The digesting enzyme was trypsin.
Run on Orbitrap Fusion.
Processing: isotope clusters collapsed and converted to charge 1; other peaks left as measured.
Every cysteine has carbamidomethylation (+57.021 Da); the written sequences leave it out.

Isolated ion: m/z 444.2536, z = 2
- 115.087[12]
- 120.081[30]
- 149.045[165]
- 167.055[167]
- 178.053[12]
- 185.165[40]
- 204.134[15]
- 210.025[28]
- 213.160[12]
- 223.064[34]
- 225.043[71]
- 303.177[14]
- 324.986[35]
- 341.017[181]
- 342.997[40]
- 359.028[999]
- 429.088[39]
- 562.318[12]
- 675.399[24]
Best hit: AALWLEGK, probability 60% / something else, probability 40%
Annotation: 204.13 is y2 | 115.09 is a2